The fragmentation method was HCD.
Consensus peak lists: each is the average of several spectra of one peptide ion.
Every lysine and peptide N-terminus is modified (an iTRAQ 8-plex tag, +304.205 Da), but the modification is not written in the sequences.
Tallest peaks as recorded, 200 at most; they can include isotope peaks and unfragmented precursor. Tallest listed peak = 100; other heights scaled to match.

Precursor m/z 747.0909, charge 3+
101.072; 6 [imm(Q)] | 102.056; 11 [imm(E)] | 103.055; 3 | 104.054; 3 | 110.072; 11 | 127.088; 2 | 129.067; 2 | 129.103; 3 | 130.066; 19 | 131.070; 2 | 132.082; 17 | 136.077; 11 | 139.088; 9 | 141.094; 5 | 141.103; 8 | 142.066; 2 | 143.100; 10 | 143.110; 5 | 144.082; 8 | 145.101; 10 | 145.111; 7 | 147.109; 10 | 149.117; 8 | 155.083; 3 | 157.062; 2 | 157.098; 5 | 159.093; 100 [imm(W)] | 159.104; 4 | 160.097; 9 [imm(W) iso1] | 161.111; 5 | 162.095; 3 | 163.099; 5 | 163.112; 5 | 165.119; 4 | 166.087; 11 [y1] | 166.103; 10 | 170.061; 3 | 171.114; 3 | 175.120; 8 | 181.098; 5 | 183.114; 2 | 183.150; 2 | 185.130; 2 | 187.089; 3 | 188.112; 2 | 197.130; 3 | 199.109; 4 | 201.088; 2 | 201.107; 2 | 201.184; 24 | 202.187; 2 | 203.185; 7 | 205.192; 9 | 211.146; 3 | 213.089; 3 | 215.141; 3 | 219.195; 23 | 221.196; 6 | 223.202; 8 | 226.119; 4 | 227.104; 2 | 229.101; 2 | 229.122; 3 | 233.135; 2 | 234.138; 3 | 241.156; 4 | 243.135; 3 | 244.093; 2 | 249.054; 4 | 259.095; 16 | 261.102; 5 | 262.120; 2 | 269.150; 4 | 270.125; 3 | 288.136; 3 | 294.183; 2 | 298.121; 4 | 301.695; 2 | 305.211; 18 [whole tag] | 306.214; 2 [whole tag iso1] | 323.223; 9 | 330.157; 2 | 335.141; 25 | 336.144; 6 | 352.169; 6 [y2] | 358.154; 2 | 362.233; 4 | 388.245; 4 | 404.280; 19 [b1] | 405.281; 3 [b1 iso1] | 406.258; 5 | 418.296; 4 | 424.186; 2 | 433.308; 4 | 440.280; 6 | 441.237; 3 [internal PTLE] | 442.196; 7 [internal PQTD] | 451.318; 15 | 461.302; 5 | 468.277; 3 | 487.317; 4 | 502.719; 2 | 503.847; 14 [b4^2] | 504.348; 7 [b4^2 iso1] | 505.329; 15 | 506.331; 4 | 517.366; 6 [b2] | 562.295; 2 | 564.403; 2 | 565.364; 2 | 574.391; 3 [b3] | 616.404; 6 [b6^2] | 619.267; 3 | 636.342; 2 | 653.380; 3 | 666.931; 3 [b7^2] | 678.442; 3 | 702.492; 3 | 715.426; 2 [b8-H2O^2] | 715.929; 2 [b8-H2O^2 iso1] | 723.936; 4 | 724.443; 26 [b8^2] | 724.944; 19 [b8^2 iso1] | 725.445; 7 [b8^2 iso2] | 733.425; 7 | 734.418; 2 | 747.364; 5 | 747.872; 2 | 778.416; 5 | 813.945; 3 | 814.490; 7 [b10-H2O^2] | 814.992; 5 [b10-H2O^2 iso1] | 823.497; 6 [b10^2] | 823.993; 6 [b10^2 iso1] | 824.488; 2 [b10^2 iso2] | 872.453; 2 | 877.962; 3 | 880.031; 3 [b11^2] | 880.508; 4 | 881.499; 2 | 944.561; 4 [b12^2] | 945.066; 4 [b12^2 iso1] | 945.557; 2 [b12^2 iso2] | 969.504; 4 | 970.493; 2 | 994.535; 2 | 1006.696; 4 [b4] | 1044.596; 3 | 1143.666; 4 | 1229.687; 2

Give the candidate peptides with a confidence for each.
VLGKPQTDPTLEWF
Posterior probability: 0.99

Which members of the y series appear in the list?
y1 and y2.

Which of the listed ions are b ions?
b1, b2, b3, b4, b6, b7, b8, b10, b11 and b12.

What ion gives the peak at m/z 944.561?
The peak at m/z 944.561 is b12^2: the first 12 residues (VLGKPQTDPTLE), charge 2+.

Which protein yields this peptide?
DNA-binding transcriptional dual regulator CRP (crp, P0ACJ8), residues 2 to 15.